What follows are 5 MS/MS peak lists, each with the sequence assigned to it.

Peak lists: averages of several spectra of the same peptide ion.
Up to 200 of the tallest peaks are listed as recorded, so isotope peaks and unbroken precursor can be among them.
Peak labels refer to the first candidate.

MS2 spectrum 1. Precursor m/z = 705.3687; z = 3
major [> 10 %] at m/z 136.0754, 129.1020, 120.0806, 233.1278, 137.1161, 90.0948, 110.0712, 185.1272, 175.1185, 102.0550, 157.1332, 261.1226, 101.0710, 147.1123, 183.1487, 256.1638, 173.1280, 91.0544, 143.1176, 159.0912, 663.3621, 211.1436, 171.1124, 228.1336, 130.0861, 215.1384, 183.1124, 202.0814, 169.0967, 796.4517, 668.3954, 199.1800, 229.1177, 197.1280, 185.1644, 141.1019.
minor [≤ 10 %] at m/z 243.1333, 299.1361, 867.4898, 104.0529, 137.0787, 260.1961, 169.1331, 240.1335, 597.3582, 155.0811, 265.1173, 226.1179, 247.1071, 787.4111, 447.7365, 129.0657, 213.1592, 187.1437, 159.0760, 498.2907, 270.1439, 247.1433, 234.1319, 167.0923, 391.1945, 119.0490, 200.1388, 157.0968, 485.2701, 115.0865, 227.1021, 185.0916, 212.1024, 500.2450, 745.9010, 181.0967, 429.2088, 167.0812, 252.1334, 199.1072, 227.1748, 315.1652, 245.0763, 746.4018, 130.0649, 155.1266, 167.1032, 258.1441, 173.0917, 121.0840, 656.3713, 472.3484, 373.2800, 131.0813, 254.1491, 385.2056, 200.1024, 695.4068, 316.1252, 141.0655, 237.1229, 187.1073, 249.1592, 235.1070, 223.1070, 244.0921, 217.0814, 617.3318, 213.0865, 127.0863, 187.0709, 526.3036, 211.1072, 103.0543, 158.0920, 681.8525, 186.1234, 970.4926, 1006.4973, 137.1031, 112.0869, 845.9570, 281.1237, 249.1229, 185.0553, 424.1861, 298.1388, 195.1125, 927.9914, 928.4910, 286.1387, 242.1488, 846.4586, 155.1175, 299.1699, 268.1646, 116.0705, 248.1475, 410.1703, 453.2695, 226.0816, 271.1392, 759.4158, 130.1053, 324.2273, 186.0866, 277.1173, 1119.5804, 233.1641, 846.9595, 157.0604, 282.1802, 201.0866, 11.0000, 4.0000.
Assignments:
- 175.12: y1 +R
- 617.33: y10++
- 681.85: y11++ +E
- 745.90: y12++ +K
- 845.96: y14++ +TV
- 261.12: b2 +PY
- 424.19: b3 +Y
- 970.49: b16++
- 158.09: y1-NH3
- 256.16: y4-H2O++
- 485.27: y8-H2O++
- 233.13: a2
- 102.06: imm E
- 112.09: imm R-NH3
- 120.08: imm F
- 136.08: imm Y
- 121.08: imm F M+1
- 137.08: imm Y M+1
- 234.13: a2 M+1
- 746.40: y12++ M+1
- 846.46: y14++ M+1
- 846.96: y14++ M+2
Top hit: PYYTVKEFVESLETPRR, probability 90%
Calculated mass: 2113.0844 Da
Bond coverage: 6 of 16

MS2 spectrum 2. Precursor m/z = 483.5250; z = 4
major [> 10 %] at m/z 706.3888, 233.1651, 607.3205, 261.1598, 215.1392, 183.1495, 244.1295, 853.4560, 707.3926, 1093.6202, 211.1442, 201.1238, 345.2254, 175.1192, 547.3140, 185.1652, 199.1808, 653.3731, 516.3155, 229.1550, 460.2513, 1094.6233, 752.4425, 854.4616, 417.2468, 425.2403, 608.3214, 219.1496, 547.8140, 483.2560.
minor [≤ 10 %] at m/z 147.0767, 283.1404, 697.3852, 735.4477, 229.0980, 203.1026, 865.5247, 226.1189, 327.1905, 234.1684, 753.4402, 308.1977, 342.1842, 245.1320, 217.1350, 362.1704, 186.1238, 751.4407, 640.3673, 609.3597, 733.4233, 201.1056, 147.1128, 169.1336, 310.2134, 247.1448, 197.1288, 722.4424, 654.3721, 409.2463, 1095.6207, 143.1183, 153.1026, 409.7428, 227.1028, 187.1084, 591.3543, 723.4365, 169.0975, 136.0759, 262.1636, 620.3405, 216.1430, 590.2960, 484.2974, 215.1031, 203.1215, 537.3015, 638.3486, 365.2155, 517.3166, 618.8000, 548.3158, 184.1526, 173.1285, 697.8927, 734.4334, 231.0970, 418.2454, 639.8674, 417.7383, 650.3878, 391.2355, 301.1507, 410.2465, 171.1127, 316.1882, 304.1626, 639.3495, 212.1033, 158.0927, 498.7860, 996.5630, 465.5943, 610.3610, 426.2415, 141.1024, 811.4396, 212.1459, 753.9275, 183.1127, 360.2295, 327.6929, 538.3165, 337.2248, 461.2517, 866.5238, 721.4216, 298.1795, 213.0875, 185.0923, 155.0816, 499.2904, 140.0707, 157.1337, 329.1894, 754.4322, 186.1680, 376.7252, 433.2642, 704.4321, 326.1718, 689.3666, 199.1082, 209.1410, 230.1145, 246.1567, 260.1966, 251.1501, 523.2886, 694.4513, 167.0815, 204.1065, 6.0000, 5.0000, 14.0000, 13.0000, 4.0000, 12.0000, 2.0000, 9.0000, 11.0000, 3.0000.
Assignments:
- 175.12: y1 +R
- 304.16: y2 +E
- 417.25: y3 +L
- 516.32: y4 +V
- 327.19: y5++ +H
- 752.44: y6 +V
- 376.73: y6++
- 865.52: y7 +I
- 433.26: y7++
- 996.56: y8 +M
- 498.79: y8++
- 1093.62: y9 +P
- 547.31: y9++
- 365.22: y9+++
- 697.39: y12++ +N(deam)GK
- 753.93: y13++ +I
- 811.44: y14++ +D
- 211.14: b2 +PL
- 310.21: b3 +V
- 425.24: b4 +D
- 639.87: b12++
- 158.09: y1-NH3
- 183.15: a2
- 301.15: internal N(deam)GK
- 342.18: internal PMI
- 184.15: a2 M+1
- 212.15: b2 M+1
- 327.69: y5++ M+1
- 418.25: y3 M+1
- 426.24: b4 M+1
- 499.29: y8++ M+1
- 517.32: y4 M+1
- 547.81: y9++ M+1
- 548.32: y9++ M+2
- 697.89: y12++ M+1
- 753.44: y6 M+1
- 754.43: y13++ M+1
- 866.52: y7 M+1
- 1094.62: y9 M+1
- 1095.62: y9 M+2
Top hit: PLVDIN(deam)GKPMIVHVLER, probability 99%
Calculated mass: 1930.0710 Da
Bond coverage: 13 of 16

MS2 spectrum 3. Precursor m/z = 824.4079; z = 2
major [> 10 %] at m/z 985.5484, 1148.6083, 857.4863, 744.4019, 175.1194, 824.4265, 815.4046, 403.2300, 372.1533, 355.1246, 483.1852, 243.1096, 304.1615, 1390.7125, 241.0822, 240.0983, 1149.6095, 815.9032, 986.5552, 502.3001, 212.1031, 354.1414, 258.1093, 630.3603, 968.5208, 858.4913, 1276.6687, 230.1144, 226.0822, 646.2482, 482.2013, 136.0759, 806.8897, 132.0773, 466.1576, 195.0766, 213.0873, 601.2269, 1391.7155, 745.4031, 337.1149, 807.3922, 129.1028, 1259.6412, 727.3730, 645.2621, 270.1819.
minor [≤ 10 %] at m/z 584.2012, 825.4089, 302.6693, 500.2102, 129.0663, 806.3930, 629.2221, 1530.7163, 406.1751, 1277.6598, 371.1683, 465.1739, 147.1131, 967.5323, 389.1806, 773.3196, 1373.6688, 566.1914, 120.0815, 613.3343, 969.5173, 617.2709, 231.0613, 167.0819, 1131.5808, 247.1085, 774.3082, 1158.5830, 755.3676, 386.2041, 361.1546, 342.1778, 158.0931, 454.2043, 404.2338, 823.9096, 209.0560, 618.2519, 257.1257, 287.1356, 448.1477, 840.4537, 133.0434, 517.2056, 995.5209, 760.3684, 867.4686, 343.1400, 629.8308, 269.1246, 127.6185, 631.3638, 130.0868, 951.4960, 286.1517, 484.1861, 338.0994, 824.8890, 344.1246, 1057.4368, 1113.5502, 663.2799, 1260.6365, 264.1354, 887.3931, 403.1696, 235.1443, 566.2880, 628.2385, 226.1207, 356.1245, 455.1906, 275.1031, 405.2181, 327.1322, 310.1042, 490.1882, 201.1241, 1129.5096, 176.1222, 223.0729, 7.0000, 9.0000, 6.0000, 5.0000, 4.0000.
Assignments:
- 175.12: y1 +R
- 304.16: y2 +E
- 403.23: y3 +V
- 502.30: y4 +V
- 630.36: y5 +Q
- 744.40: y6 +N
- 857.49: y7 +L
- 985.55: y8 +Q
- 1148.61: y9 +Y
- 1276.67: y10 +Q
- 1390.71: y11 +N
- 258.11: b2 +QE
- 372.15: b3 +N
- 500.21: b4 +Q
- 663.28: b5 +Y
- 158.09: y1-NH3
- 286.15: y2-H2O
- 287.14: y2-NH3
- 386.20: y3-NH3
- 613.33: y5-NH3
- 727.37: y6-NH3
- 840.45: y7-NH3
- 967.53: y8-H2O
- 968.52: y8-NH3
- 1131.58: y9-NH3
- 1259.64: y10-NH3
- 629.83: y10-H2O++
- 240.10: b2-H2O
- 241.08: b2-NH3
- 354.14: b3-H2O
- 355.12: b3-NH3
- 482.20: b4-H2O
- 483.19: b4-NH3
- 645.26: b5-H2O
- 646.25: b5-NH3
- 773.32: b6-H2O
- 774.31: b6-NH3
- 887.39: b7-NH3
- 230.11: a2
- 815.40: precursor-H2O++
- 243.11: internal NQ
- 342.18: internal NQV
- 405.22: internal YQL
- 406.18: internal NQY
- 136.08: imm Y
- 176.12: y1 M+1
- 356.12: b3-NH3 M+1
- 404.23: y3 M+1
- 484.19: b4-NH3 M+1
- 631.36: y5 M+1
- 745.40: y6 M+1
- 815.90: precursor-H2O++ M+1
- 858.49: y7 M+1
- 969.52: y8-NH3 M+1
- 986.56: y8 M+1
- 1149.61: y9 M+1
- 1260.64: y10-NH3 M+1
- 1277.66: y10 M+1
- 1391.72: y11 M+1
Top hit: QENQYQLNQVVER, probability 99%
Calculated mass: 1646.8012 Da
Bond coverage: 11 of 12

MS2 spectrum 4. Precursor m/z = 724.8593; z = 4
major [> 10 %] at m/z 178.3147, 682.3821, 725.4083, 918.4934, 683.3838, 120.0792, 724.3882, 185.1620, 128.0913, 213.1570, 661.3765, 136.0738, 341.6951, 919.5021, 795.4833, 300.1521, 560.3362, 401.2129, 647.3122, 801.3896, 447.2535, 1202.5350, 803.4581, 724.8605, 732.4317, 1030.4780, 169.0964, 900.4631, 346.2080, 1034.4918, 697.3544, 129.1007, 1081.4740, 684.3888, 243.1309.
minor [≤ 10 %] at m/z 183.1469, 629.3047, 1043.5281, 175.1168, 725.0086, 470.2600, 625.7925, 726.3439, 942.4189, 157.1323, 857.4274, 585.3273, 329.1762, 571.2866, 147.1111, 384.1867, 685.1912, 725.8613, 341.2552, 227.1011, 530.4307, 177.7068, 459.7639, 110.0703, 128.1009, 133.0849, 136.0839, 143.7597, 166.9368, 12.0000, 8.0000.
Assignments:
- 175.12: y1 +R
- 401.21: y3 +PE
- 585.33: y5 +AL
- 682.38: y6 +P
- 341.70: y6++
- 795.48: y7 +L
- 647.31: b6
- 801.39: b8 +PG
- 900.46: b9 +V
- 942.42: b18++
- 384.19: y3-NH3
- 629.30: b6-H2O
- 724.86: precursor++++
- 110.07: imm H
- 120.08: imm F
- 136.07: imm Y
- 683.38: y6 M+1
- 684.39: y6 M+2
Top hit: PSHPDIPGVEYGIDSDGFFALPALPER, probability 90%
Calculated mass: 2895.4079 Da
Bond coverage: 9 of 26

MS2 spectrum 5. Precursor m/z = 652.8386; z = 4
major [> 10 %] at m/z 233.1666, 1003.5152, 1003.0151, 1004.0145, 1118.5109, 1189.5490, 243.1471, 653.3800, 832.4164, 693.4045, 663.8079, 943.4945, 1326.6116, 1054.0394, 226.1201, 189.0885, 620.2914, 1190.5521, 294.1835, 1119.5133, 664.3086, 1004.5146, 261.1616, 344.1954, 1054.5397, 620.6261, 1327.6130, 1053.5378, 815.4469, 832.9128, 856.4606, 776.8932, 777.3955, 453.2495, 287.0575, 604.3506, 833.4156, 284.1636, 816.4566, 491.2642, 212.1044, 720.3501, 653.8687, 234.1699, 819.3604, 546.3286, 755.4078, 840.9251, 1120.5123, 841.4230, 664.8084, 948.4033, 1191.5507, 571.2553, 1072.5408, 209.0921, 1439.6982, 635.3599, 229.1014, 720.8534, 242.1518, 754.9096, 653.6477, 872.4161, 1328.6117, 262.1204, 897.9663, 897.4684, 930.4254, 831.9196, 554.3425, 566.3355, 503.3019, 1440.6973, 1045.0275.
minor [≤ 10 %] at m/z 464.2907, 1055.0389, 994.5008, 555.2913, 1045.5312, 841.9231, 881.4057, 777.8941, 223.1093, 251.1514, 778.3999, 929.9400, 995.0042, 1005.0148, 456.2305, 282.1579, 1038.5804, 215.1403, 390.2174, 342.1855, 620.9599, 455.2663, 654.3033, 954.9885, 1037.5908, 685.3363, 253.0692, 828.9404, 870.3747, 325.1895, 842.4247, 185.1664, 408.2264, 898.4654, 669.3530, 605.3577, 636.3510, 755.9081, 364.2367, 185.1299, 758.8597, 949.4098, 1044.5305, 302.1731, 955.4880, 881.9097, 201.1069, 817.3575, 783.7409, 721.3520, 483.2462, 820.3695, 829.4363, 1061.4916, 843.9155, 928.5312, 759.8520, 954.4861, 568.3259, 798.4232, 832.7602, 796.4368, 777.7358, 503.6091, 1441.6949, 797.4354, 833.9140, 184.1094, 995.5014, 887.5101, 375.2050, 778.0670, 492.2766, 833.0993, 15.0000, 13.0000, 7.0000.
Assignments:
- 546.33: y5
- 693.40: y6 +F
- 856.46: y7 +Y
- 943.49: y8 +S
- 1072.54: y9 +E
- 872.42: y15++
- 294.18: b3 +PVP
Top hit: PVPVKKSEPMLNDTESYFNTAIK, probability 90%
Calculated mass: 2607.3254 Da
Bond coverage: 7 of 22

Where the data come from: Species: Escherichia coli. The technique used to fragment the peptides was HCD.